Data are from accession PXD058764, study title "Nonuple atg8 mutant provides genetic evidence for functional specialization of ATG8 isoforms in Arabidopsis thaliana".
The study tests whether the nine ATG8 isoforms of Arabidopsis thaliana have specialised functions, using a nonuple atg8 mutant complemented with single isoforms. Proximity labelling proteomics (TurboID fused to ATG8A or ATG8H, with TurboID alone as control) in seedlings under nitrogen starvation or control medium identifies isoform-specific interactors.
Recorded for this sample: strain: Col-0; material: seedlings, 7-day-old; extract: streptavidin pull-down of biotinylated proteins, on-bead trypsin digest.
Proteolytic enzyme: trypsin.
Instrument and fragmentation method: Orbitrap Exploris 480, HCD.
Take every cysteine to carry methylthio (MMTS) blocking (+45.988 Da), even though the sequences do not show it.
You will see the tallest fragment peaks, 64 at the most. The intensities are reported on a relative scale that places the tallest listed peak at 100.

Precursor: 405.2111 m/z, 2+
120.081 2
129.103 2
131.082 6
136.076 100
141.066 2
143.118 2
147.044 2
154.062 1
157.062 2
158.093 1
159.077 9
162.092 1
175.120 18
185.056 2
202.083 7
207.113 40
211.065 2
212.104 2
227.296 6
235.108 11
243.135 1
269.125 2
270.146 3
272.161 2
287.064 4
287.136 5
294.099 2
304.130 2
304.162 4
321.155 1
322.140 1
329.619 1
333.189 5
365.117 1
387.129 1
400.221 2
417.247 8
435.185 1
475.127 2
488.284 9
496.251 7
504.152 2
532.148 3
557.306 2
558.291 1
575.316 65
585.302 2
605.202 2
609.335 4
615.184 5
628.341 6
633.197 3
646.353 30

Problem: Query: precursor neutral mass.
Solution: It comes to 808.408 Da, via (m/z − 1.00728) × 2.

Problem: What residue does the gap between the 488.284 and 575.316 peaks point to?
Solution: The match is serine (S): gap 87.032, residue mass 87.032.

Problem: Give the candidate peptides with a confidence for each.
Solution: YASAIER
Confidence: 99%
Competing matches: none

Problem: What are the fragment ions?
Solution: imm. Y = 136.076, y(5) = 575.316, a(2) = 207.113, y(6) = 646.353, y(1) = 175.120, b(2) = 235.108, y(4) = 488.284, internal AS = 159.077, y(3) = 417.247, y(6)-H2O = 628.341, internal AS-CO = 131.082, y(2)-NH3 = 287.136, y(2) = 304.162, y(3)-NH3 = 400.221, y(5)-H2O = 557.306, b(3)-H2O = 304.130, internal AS-H2O = 141.066, internal SAI = 272.161, y(1)-NH3 = 158.093, internal IE = 243.135, b(3) = 322.140, y(5)-NH3 = 558.291